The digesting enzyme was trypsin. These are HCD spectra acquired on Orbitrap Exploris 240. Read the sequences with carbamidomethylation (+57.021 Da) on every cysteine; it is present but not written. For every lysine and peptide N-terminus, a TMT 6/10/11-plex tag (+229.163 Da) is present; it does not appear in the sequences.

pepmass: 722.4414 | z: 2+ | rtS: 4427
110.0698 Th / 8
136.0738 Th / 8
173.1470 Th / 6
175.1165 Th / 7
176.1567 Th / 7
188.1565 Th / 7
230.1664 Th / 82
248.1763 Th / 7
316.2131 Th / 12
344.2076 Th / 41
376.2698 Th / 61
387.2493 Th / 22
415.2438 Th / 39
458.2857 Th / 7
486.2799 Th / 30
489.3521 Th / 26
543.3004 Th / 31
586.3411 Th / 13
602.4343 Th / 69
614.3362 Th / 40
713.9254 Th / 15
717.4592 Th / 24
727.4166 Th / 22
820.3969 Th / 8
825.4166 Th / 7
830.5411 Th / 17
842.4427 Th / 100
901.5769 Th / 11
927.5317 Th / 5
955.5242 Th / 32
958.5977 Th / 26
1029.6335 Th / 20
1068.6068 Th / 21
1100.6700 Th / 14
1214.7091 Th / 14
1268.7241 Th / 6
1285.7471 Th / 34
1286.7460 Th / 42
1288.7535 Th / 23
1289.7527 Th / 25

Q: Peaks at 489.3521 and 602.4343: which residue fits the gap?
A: It works out to 113.0822, which fits leucine or isoleucine (L/I) (residue mass 113.0841).

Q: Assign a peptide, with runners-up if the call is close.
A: NAAGALDLLK
Confidence: 0.99

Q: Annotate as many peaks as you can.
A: {"376.2698": "y1", "489.3521": "y2", "602.4343": "y3", "717.4592": "y4", "830.5411": "y5", "901.5769": "y6", "958.5977": "y7", "1029.6335": "y8", "1100.6700": "y9", "344.2076": "b1", "415.2438": "b2", "486.2799": "b3", "543.3004": "b4", "614.3362": "b5", "727.4166": "b6", "842.4427": "b7", "955.5242": "b8", "1068.6068": "b9", "825.4166": "b7-NH3", "316.2131": "a1", "387.2493": "a2", "458.2857": "a3", "586.3411": "a5", "927.5317": "a8", "713.9254": "p-NH3^2", "230.1664": "cleaved tag"}

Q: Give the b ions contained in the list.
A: b1, b2, b3, b4, b5, b6, b7, b8 and b9.

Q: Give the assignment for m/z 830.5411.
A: What appears at m/z 830.5411 is y5, namely the last 5 residues (LDLLK), charge 1+.

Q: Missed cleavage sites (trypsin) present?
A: Missed sites: 0.

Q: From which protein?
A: Transcription elongation factor A protein 1 (Tcea1, P10711), residues 20 to 29.